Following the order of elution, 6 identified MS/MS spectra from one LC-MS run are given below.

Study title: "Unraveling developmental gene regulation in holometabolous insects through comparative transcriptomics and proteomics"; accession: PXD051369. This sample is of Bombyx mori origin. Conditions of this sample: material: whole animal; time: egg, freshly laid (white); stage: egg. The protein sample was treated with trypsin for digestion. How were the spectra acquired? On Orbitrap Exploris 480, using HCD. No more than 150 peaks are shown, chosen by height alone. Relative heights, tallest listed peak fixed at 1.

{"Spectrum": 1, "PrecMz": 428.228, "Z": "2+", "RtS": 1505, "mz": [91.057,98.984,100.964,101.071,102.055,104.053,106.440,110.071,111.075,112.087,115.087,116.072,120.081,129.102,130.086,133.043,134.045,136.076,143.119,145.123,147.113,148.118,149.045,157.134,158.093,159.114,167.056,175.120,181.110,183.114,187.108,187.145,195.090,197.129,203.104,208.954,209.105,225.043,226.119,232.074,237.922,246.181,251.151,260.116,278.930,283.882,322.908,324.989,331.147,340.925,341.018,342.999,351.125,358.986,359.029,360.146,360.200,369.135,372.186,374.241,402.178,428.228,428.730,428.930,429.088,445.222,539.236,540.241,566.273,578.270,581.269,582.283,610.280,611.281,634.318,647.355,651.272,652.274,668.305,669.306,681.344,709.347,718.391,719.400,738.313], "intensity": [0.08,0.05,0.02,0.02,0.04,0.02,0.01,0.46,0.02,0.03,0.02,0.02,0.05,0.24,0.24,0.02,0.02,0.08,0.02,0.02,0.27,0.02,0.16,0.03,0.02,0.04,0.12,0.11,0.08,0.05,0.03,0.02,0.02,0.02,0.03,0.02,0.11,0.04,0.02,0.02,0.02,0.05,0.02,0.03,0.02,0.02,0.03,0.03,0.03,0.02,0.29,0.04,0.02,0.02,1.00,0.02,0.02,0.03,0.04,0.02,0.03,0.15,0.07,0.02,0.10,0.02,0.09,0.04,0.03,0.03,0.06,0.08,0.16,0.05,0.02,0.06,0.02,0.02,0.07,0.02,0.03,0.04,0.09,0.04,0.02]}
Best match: HAC(cam)LGAVK
Est. probability: 99%
Alternatives: nothing close
Theoretical neutral mass: 854.4433 Da; Backbone bonds with an ion: 7 of 7
Identified fragments: 110.071 imm H | 111.075 imm H 13C | 129.102 y1-H2O+ | 130.086 y1-NH3+ | 133.043 imm C(cam) | 147.113 y1+ | 148.118 y1+ 13C | 181.110 a2+ | 209.105 b2+ | 246.181 y2+ | 331.147 internal-C(cam)LG | 351.125 b3-H2O+ | 369.135 b3+ | 374.241 y4+ | 402.178 internal-AC(cam)LG | 428.228 precursor++ | 428.730 precursor++ 13C | 539.236 b5+ | 540.241 b5+ 13C | 582.283 a6+ | 610.280 b6+ | 611.281 b6+ 13C | 647.355 y6+ | 709.347 b7+ | 718.391 y7+ | 719.400 y7+ 13C

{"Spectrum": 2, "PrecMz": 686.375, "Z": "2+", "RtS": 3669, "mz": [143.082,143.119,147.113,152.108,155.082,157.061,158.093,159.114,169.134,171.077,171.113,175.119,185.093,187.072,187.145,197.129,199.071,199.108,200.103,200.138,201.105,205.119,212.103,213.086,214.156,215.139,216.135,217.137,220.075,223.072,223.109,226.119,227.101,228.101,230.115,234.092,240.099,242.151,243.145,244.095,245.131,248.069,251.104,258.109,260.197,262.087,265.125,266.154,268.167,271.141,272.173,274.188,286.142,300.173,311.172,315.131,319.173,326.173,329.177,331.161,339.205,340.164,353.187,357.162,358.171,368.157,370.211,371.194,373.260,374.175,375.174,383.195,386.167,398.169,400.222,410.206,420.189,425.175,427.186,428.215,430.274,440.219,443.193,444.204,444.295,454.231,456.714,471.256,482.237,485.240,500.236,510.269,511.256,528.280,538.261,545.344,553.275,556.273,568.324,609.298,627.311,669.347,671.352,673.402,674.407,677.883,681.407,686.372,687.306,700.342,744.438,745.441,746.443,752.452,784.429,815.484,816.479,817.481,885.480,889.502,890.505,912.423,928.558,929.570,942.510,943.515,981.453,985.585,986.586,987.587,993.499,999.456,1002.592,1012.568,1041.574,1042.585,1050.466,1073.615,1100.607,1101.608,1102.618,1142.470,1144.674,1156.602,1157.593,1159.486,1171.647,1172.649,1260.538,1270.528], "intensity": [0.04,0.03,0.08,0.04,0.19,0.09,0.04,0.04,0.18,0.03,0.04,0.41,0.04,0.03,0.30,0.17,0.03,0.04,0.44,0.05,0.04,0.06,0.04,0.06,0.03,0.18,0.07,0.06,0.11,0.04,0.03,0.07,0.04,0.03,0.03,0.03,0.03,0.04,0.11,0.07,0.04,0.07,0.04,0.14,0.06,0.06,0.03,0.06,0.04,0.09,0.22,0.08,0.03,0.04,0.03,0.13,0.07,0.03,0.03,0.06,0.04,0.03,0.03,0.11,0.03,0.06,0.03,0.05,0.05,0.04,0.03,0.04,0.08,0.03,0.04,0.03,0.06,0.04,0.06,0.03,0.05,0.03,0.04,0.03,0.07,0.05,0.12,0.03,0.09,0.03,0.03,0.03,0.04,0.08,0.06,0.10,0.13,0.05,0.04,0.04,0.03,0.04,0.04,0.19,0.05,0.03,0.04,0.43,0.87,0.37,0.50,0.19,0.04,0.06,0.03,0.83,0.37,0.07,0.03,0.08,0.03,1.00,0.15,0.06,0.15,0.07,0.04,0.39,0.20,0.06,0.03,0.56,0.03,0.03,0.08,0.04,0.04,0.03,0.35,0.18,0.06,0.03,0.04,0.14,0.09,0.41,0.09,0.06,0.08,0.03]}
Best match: AGAADGLAAQTAVVR picked at isotope +1
Est. probability: 99%
Alternatives: nothing close
Theoretical neutral mass: 1369.7314 Da; Backbone bonds with an ion: 12 of 14
Identified fragments: 158.093 y1-NH3+ | 175.119 y1+ | 200.103 b3+ | 201.105 b3+ 13C | 242.151 internal-GLA | 243.145 a4+ | 244.095 internal-ADG | 258.109 internal-AAD | 271.141 b4+ | 274.188 y2+ | 286.142 internal-DGL | 315.131 internal-GAAD | 358.171 a5+ | 368.157 b5-H2O+ | 373.260 y3+ | 386.167 b5+ | 400.222 internal-QTAV | 425.175 b6-H2O+ | 443.193 b6+ | 444.295 y4+ | 528.280 a7+ | 538.261 b7-H2O+ | 545.344 y5+ | 556.273 b7+ | 609.298 b8-H2O+ | 627.311 b8+ | 673.402 y6+ | 674.407 y6+ 13C | 744.438 y7+ | 745.441 y7+ 13C | 746.443 y7+ 13C2 | 815.484 y8+ | 928.558 y9+ | 985.585 y10+ | 986.586 y10+ 13C | 987.587 y10+ 13C2 | 1100.607 y11+ | 1101.608 y11+ 13C | 1102.618 y11+ 13C2 | 1171.647 y12+ | 1172.649 y12+ 13C

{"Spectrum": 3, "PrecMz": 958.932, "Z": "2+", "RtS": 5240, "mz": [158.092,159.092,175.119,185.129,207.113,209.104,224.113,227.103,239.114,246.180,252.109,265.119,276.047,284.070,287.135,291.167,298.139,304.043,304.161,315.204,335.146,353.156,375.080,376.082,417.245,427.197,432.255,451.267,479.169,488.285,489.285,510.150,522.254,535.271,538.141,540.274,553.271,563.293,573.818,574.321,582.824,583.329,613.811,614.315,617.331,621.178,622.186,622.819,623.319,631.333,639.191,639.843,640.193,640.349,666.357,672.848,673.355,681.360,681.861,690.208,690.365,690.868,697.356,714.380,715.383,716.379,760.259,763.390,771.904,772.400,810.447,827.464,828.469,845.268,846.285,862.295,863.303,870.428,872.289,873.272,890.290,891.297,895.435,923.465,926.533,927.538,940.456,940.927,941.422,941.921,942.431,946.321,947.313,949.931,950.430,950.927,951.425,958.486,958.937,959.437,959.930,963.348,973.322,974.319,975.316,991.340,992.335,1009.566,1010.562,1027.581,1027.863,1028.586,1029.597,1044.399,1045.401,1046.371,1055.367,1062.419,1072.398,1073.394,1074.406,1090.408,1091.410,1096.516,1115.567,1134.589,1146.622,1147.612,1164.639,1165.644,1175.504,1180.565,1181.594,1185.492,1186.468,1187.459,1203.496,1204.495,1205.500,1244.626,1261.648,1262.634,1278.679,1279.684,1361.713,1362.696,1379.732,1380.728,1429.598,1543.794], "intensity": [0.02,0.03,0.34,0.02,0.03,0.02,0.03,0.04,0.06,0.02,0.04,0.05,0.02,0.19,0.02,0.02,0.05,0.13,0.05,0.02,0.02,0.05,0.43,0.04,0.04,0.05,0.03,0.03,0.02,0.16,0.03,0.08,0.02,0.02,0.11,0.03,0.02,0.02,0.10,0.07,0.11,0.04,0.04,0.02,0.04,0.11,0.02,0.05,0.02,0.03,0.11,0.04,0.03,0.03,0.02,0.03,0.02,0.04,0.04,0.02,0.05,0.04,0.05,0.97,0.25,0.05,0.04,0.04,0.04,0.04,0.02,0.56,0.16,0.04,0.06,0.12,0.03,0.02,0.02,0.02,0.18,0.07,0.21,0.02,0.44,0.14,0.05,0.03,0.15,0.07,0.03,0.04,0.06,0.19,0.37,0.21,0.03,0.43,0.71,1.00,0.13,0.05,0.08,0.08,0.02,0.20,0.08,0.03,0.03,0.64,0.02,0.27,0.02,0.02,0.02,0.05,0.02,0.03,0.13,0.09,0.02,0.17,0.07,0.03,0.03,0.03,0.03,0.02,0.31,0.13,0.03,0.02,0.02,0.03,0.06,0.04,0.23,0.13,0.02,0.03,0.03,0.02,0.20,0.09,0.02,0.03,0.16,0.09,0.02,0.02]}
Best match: C(pyrocam)C(cam)AYTNHTVLPEALER
Est. probability: 90%
Alternatives: nothing close
Theoretical neutral mass: 1915.8557 Da; Backbone bonds with an ion: 14 of 15
Identified fragments: 158.092 y1-NH3+ | 175.119 y1+ | 185.129 internal-AL | 224.113 internal-NH-CO | 227.103 internal-PE | 239.114 internal-HT | 252.109 internal-NH | 265.119 internal-YT | 276.047 a2+ | 287.135 y2-NH3+ | 298.139 internal-PEA | 304.043 b2+ | 304.161 y2+ | 335.146 internal-TNH-H2O | 353.156 internal-TNH | 375.080 b3+ | 376.082 b3+ 13C | 417.245 y3+ | 451.267 internal-HTVL | 488.285 y4+ | 489.285 y4+ 13C | 510.150 a4+ | 538.141 b4+ | 573.818 y10-H2O++ | 574.321 y10-H2O++ 13C | 582.824 y10++ | 583.329 y10++ 13C | 617.331 y5+ | 621.178 b5-H2O+ | 622.186 b5-H2O+ 13C | 631.333 y11-NH3++ | 639.191 b5+ | 639.843 y11++ | 640.193 b5+ 13C | 640.349 y11++ 13C | 681.360 y12-H2O++ | 681.861 y12-NH3++ | 690.365 y12++ | 690.868 y12++ 13C | 697.356 y6-NH3+ | 714.380 y6+ | 715.383 y6+ 13C | 763.390 y13-NH3++ | 771.904 y13++ | 772.400 y13++ 13C | 827.464 y7+ | 828.469 y7+ 13C | 862.295 a7+ | 863.303 a7+ 13C | 872.289 b7-H2O+ | 873.272 b7-NH3+ | 890.290 b7+ | 891.297 b7+ 13C | 926.533 y8+ | 927.538 y8+ 13C | 949.931 precursor-H2O++ | 950.430 precursor-NH3++ | 950.927 precursor-NH3++ 13C | 951.425 precursor-NH3++ 13C2 | 958.937 precursor++ | 959.437 precursor++ 13C | 963.348 a8+ | 973.322 b8-H2O+ | 974.319 b8-NH3+ | 975.316 b8-NH3+ 13C | 991.340 b8+ | 992.335 b8+ 13C | 1009.566 y9-H2O+ | 1010.562 y9-H2O+ 13C | 1027.581 y9+ | 1028.586 y9+ 13C | 1029.597 y9+ 13C2 | 1062.419 a9+ | 1072.398 b9-H2O+ | 1073.394 b9-H2O+ 13C | 1074.406 b9-H2O+ 13C2 | 1090.408 b9+ | 1091.410 b9+ 13C | 1146.622 y10-H2O+ | 1164.639 y10+ | 1165.644 y10+ 13C | 1175.504 a10+ | 1185.492 b10-H2O+ | 1186.468 b10-NH3+ | 1203.496 b10+ | 1204.495 b10+ 13C | 1205.500 b10+ 13C2 | 1261.648 y11-NH3+ | 1278.679 y11+ | 1279.684 y11+ 13C | 1361.713 y12-H2O+ | 1362.696 y12-NH3+ | 1379.732 y12+ | 1380.728 y12+ 13C | 1429.598 b12+

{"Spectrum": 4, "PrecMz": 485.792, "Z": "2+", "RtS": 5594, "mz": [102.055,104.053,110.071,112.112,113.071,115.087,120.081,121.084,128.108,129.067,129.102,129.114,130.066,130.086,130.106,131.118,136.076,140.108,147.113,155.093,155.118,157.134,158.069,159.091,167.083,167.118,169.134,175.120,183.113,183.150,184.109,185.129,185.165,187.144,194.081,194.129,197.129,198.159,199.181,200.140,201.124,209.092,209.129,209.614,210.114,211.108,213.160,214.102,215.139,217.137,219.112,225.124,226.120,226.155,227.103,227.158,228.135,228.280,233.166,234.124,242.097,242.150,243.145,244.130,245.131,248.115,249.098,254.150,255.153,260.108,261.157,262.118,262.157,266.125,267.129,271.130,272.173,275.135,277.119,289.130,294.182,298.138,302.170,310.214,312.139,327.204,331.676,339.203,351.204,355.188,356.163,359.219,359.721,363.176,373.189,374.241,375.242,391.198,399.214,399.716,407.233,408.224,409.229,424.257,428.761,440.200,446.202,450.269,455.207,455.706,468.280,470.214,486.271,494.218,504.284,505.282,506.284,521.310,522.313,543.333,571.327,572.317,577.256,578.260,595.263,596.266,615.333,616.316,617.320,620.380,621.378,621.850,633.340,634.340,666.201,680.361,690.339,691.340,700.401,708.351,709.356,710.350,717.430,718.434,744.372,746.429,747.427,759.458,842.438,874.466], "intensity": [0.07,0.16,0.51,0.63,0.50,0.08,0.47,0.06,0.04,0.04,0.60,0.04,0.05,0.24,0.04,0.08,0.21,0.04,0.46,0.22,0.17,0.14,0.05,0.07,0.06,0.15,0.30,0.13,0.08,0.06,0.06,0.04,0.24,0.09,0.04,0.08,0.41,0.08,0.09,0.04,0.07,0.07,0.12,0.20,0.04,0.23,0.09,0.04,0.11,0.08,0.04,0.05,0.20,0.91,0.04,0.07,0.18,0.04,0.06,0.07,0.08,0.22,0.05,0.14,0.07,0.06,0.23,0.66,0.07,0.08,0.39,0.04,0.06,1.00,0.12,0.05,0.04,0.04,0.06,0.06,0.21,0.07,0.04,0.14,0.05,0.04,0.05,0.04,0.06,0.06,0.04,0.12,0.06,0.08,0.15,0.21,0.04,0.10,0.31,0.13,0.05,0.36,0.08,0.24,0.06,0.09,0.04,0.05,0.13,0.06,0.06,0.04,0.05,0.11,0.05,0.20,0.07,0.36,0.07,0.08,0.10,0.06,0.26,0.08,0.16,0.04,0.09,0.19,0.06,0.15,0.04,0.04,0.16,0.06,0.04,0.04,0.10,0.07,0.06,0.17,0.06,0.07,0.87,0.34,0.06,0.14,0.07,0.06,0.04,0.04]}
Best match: (+26)-LNPVINFK
Est. probability: 85%
Alternatives: nothing close
Theoretical neutral mass: 969.5648 Da; Backbone bonds with an ion: 7 of 7
Identified fragments: 112.112 a1+ | 120.081 imm F | 121.084 imm F 13C | 129.102 y1-H2O+ | 130.086 y1-NH3+ | 140.108 b1+ | 147.113 y1+ | 226.155 a2+ | 227.158 a2+ 13C | 254.150 b2+ | 255.153 b2+ 13C | 261.157 y4++ | 294.182 y2+ | 310.214 internal-PVI | 327.204 internal-VIN | 351.204 b3+ | 359.219 y6++ | 359.721 y6++ 13C | 391.198 y3-NH3+ | 408.224 y3+ | 409.229 y3+ 13C | 424.257 internal-NPVI | 450.269 b4+ | 504.284 y4-NH3+ | 521.310 y4+ | 522.313 y4+ 13C | 571.327 internal-PVINF | 620.380 y5+ | 621.378 y5+ 13C | 700.401 y6-NH3+ | 717.430 y6+ | 718.434 y6+ 13C

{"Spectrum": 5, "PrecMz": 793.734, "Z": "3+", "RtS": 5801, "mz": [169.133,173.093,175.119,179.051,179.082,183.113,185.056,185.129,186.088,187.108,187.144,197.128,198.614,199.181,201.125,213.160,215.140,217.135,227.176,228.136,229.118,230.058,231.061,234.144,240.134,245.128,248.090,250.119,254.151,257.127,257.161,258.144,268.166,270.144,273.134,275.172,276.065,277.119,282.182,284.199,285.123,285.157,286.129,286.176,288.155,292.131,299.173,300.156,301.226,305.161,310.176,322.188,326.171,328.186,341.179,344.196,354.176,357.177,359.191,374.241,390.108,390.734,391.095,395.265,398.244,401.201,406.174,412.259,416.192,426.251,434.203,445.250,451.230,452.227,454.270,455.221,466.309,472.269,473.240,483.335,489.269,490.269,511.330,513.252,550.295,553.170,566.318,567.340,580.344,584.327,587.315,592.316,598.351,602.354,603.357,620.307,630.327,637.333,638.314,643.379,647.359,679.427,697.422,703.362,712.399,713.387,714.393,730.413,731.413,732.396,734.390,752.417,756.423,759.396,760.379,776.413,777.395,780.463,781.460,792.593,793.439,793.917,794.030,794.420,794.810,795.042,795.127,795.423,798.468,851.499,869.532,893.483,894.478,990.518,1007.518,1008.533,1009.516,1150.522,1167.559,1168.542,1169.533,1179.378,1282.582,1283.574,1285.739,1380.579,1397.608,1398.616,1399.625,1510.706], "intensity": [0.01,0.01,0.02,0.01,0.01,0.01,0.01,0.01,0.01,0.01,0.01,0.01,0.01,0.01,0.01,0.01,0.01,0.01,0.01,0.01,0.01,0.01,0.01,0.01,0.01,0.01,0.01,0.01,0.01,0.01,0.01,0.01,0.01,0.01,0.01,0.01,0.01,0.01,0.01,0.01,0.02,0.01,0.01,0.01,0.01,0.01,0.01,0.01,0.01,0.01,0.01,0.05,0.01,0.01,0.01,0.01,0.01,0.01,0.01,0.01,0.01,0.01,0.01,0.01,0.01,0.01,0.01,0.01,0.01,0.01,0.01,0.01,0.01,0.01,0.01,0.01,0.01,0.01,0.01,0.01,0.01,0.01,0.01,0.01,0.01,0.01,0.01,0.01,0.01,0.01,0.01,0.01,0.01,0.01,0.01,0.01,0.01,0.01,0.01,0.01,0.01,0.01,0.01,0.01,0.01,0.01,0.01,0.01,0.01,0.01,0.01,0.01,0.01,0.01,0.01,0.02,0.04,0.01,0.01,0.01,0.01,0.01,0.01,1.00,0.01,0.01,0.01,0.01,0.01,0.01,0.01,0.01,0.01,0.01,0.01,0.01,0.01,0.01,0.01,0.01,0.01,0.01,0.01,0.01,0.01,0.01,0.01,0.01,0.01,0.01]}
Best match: LLGQVSVTALDN(deam)C(cam)NYQLDVQK
Est. probability: 98%
Alternatives: nothing close
Theoretical neutral mass: 2378.1788 Da; Backbone bonds with an ion: 18 of 20
Identified fragments: 199.181 a2+ | 227.176 b2+ | 257.161 y2-H2O+ | 258.144 y2-NH3+ | 268.166 internal-VSV-H2O | 275.172 y2+ | 284.199 b3+ | 285.157 internal-GQV | 286.176 internal-VSV | 288.155 internal-SVT | 299.173 internal-LGQ | 300.156 internal-ALD | 328.186 internal-LDV | 357.177 internal-QLD | 359.191 internal-SVTA | 374.241 y3+ | 390.108 internal-N(deam)C(cam)N | 391.095 internal-DN(deam)C(cam) | 398.244 internal-LGQV | 406.174 internal-NYQ | 412.259 b4+ | 483.335 a5+ | 489.269 y4+ | 490.269 y4+ 13C | 511.330 b5+ | 580.344 b6-H2O+ | 598.351 b6+ | 602.354 y5+ | 603.357 y5+ 13C | 679.427 b7-H2O+ | 697.422 b7+ | 712.399 y6-H2O+ | 713.387 y6-NH3+ | 714.393 y6-NH3+ 13C | 730.413 y6+ | 731.413 y6+ 13C | 780.463 b8-H2O+ | 781.460 b8-H2O+ 13C | 798.468 b8+ | 851.499 b9-H2O+ | 893.483 y7+ | 1007.518 y8+ | 1150.522 y9-NH3+ | 1167.559 y9+ | 1282.582 y10+ | 1380.579 y11-NH3+ | 1397.608 y11+ | 1398.616 y11+ 13C | 1399.625 y11+ 13C2 | 1510.706 y12+

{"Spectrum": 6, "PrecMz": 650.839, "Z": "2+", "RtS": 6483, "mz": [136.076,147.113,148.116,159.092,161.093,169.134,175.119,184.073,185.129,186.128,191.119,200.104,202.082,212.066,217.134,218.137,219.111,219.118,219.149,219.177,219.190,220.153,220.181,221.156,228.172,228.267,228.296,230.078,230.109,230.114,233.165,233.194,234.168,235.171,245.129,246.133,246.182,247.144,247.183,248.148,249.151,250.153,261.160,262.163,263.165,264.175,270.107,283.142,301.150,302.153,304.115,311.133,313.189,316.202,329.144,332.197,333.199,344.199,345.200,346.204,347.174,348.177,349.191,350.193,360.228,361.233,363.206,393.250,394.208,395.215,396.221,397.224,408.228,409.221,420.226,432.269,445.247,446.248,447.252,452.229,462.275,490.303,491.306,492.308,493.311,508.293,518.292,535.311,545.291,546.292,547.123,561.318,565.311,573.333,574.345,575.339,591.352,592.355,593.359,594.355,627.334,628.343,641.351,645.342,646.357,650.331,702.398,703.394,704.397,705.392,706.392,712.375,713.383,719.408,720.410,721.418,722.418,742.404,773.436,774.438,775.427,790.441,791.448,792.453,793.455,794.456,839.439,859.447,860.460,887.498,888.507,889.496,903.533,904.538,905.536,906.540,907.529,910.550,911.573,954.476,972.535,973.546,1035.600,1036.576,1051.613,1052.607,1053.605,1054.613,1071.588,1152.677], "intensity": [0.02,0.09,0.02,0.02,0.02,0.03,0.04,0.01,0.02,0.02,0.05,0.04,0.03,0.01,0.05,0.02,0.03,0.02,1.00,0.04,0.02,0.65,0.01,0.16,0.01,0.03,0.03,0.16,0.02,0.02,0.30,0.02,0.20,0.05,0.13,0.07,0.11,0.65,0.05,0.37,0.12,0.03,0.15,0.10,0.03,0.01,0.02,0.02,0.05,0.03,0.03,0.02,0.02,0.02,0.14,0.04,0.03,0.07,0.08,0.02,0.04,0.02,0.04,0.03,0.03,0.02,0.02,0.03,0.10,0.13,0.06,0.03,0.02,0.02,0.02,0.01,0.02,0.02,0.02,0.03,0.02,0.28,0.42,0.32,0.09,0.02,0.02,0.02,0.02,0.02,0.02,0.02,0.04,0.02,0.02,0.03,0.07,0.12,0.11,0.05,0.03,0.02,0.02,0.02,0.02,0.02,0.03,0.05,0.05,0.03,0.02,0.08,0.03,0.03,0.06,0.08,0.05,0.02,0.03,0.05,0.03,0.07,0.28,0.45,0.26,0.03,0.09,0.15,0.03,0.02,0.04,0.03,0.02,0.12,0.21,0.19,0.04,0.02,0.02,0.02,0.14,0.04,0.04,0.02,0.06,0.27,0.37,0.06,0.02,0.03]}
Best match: NDVLFFIYNR
Est. probability: 90%
Alternatives: nothing close
Theoretical neutral mass: 1299.6612 Da; Backbone bonds with an ion: 7 of 9
Identified fragments: 136.076 imm Y | 175.119 y1+ | 202.082 a2+ | 212.066 b2-H2O+ | 230.078 b2+ | 301.150 a3+ | 311.133 b3-H2O+ | 329.144 b3+ | 452.229 y3+ | 565.311 y4+ | 712.375 y5+ | 713.383 y5+ 13C | 859.447 y6+ | 972.535 y7+ | 973.546 y7+ 13C | 1071.588 y8+